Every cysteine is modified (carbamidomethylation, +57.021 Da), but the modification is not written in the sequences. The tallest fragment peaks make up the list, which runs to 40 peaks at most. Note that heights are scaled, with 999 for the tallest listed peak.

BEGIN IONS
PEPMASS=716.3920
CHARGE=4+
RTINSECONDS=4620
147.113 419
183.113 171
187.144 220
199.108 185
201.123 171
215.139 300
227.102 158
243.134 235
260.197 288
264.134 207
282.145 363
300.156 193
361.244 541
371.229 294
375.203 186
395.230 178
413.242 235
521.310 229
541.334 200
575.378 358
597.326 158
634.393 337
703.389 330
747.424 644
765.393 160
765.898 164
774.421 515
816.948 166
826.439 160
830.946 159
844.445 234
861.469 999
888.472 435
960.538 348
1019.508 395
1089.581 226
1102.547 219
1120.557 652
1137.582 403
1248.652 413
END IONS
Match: FATRQVANMTKPTTIIEVNGDTITIK
Conf.: high
Calculated monoisotopic mass: 2861.5321 Da | Bonds covered: 15 of 25 | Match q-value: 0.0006 | Organism: Equus caballus | Specificity: one end was not made by the enzyme
Identified fragments: y1 at 147.113, TI-CO internal at 187.144, PT internal at 199.108, TI internal at 215.139, IE internal at 243.134, y2 at 260.197, PTT-H2O internal at 282.145, PTT internal at 300.156, y3 at 361.244, PTTI internal at 413.242, y5 at 575.378, b6 at 703.389, y7 at 747.424, b14-H2O++ at 765.393, b14-H2O++ isotope at 765.898, b7 at 774.421, b15++ at 830.946, y8-NH3 at 844.445, y8 at 861.469, b8 at 888.472, y9 at 960.538, b9 at 1019.508, y10 at 1089.581, b10-H2O at 1102.547, b10 at 1120.557, b11 at 1248.652

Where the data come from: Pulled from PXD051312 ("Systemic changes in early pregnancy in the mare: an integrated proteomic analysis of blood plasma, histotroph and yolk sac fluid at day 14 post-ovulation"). The sample analysed here came from Equus caballus. enzyme=trypsin. Fragmented by HCD.